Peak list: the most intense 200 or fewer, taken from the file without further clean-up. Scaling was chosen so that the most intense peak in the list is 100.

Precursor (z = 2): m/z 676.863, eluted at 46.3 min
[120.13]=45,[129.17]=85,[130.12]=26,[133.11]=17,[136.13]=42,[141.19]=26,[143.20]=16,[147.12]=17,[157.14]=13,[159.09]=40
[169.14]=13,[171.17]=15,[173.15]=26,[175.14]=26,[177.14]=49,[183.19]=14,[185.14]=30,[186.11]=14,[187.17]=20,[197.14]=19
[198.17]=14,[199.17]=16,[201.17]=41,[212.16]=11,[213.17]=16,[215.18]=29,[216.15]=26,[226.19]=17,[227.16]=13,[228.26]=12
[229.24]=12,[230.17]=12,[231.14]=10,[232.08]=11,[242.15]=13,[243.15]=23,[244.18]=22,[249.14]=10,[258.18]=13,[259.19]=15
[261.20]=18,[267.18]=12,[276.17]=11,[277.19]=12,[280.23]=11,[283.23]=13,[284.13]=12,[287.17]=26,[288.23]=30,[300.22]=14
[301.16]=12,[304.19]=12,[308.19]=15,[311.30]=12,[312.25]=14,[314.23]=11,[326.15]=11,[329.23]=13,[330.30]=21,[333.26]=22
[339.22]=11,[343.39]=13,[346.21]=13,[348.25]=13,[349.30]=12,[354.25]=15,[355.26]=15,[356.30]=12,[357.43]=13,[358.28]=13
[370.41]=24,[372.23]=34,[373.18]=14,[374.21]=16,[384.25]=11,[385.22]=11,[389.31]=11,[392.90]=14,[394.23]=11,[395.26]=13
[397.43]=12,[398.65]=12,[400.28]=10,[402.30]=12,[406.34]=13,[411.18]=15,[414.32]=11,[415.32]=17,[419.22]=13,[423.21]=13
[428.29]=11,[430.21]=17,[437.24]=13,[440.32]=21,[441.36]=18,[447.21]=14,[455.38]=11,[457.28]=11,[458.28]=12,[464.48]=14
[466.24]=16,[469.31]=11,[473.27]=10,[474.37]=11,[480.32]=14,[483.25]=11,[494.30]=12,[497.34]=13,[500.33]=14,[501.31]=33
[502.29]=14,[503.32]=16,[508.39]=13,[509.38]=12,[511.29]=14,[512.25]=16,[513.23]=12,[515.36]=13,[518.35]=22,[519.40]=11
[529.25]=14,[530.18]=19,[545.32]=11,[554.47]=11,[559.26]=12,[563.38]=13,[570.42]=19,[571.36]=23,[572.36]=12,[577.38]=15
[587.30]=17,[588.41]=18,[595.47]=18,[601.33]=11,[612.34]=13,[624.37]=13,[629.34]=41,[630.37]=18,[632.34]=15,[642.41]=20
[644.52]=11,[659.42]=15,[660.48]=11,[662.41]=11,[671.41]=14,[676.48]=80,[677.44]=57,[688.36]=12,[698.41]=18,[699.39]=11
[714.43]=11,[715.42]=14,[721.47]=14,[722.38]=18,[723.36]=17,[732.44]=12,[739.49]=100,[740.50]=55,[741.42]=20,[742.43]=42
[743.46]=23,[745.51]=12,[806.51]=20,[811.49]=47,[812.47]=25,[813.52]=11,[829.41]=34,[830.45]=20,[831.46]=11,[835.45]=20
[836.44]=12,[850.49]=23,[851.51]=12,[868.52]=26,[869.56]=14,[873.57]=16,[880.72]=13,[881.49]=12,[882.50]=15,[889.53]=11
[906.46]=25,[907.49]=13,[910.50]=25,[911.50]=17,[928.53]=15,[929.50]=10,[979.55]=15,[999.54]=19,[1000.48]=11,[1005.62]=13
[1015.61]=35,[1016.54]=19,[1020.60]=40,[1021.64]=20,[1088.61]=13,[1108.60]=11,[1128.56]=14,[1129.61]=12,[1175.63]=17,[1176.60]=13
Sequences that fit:
  [Carbamidomethyl]-FKFQIEELNK, probability 0.35
  none of these, probability 0.65
Marked peaks:
m/z 120.13: immonium F
m/z 129.17: y(1)-18
m/z 147.12: y(1)
m/z 177.14: a(1)
m/z 261.20: y(2)
m/z 333.26: b(2)
m/z 374.21: y(3)
m/z 480.32: b(3)
m/z 503.32: y(4)
m/z 632.34: y(5)
m/z 721.47: b(5)
m/z 745.51: y(6)
m/z 850.49: b(6)
m/z 851.51: b(6) isotope
m/z 873.57: y(7)
m/z 979.55: b(7)
m/z 1020.60: y(8)
m/z 1021.64: y(8) isotope

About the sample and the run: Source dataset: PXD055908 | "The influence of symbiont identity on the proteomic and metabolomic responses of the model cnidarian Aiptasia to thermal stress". Organism: Exaiptasia diaphana. The sample: material: host tissue fraction (symbionts removed). Proteolysis: trypsin. Fragmentation: HCD; instrument: Orbitrap Fusion Lumos. The fragment scans are low resolution (about ±0.5 m/z).